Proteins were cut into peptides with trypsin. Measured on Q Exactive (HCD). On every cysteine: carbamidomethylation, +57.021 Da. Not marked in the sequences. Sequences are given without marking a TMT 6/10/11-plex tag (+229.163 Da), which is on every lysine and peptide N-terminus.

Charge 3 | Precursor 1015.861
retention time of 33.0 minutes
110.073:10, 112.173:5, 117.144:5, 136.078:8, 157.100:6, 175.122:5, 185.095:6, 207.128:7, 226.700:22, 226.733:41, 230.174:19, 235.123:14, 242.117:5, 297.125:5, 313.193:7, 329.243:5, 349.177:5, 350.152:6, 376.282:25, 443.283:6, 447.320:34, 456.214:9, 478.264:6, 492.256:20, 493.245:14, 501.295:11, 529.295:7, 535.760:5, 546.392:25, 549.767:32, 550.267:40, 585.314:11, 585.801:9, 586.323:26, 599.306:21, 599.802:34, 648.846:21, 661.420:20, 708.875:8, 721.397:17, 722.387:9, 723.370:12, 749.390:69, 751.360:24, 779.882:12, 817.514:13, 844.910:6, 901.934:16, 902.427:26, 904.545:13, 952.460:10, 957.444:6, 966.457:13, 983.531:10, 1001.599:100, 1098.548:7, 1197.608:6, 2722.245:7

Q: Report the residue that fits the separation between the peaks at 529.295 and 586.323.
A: Gap 57.028: glycine (G), residue mass 57.021.

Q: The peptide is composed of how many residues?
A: 24 residues long.

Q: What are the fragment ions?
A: {"376.282": "y1 +K", "447.320": "y2 +A", "546.392": "y3 +V", "661.420": "y4 +D", "817.514": "y6 +GV", "904.545": "y7 +S", "1001.599": "y8 +P", "501.295": "y8++", "529.295": "b3 +NNA", "586.323": "b4 +G", "749.390": "b5 +Y", "492.256": "b7++ +PH", "1098.548": "b8 +N[Deamidated]", "549.767": "b8++", "1197.608": "b9 +V", "599.306": "b9++", "648.846": "b10++ +V", "722.387": "b11++ +F", "779.882": "b12++ +D", "901.934": "b14++ +ED", "966.457": "b15++ +E", "957.444": "b15-H2O++", "721.397": "a5", "157.100": "internal GV", "185.095": "internal PS", "207.128": "internal PH-CO", "235.123": "internal PH", "242.117": "internal PSG", "350.152": "internal PHN[Deamidated]", "456.214": "internal PSGVD", "110.073": "imm(H)", "136.078": "imm(Y)", "230.174": "intact tag", "550.267": "b8++ isotope", "902.427": "b14++ isotope"}

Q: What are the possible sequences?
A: NNAGYPHN[Deamidated]VVFDEDEIPSGVDVAK (prob. 99%)

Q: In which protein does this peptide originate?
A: Plastocyanin major isoform, chloroplastic (DRT112, P42699), residues 99 to 122.

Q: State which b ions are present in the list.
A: b3, b4, b5, b7, b8, b9, b10, b11, b12, b14 and b15.